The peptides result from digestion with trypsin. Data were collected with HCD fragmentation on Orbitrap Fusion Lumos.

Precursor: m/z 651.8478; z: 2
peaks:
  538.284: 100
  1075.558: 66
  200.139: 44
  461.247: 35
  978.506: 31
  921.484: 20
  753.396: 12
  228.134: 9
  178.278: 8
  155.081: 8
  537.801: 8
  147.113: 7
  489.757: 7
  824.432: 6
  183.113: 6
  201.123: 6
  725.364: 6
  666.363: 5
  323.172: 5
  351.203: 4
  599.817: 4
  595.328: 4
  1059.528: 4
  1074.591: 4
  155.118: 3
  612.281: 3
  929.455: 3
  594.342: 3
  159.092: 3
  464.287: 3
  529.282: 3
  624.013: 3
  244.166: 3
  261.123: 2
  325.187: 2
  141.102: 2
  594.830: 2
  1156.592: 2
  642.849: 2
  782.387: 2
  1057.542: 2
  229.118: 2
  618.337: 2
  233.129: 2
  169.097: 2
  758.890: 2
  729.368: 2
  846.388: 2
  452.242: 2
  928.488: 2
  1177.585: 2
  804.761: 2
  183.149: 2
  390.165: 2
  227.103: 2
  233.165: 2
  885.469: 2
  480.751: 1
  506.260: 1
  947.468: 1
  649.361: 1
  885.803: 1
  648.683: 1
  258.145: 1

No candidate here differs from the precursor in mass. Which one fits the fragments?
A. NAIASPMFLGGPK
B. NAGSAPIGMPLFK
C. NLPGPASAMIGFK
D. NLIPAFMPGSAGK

Choice C (NLPGPASAMIGFK). The counts of b and y ions that match are 5 for A, 3 for B, 17 for C and 6 for D.

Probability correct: 0.99
Marked peaks: 147.11 -> y1, 351.20 -> y3, 464.29 -> y4, 595.33 -> y5, 666.36 -> y6, 753.40 -> y7, 824.43 -> y8, 921.48 -> y9, 461.25 -> y9^2, 978.51 -> y10, 489.76 -> y10^2, 1075.56 -> y11, 538.28 -> y11^2, 594.83 -> y12^2, 228.13 -> b2, 325.19 -> b3, 1156.59 -> b12, 452.24 -> y9-H2O^2, 480.75 -> y10-H2O^2, 1057.54 -> y11-H2O, 529.28 -> y11-H2O^2, 200.14 -> a2, 141.10 -> int(PA-CO), 155.08 -> int(PG), 169.10 -> int(PA), 323.17 -> int(PGPA)